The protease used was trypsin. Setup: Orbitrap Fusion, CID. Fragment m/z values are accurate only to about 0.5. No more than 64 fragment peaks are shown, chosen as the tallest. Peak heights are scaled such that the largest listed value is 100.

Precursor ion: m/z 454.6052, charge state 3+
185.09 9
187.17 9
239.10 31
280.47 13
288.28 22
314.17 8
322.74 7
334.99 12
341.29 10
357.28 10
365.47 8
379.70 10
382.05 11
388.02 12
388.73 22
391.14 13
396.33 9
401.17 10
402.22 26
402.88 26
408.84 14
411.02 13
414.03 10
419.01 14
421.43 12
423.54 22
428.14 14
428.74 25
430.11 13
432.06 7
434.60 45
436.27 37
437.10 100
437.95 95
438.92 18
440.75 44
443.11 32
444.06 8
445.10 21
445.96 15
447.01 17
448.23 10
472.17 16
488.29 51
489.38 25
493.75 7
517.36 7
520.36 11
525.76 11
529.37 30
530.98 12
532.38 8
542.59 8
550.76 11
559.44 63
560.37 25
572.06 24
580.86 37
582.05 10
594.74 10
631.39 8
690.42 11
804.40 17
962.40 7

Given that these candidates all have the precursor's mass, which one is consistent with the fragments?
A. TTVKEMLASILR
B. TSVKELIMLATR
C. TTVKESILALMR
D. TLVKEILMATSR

TTVKEMLASILR, listed as A.

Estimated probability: 99%
Fragment matches: y2 (288.28), y3 (401.17), y4 (488.29), y5 (559.44), y9^2+ (530.98), b6 (690.42), b11^2+ (594.74), b2-H2O (185.09), b5^2+ or y5^2+ (280.47), y7^2+ or b7^2+ (402.22), y5 M+1 (560.37)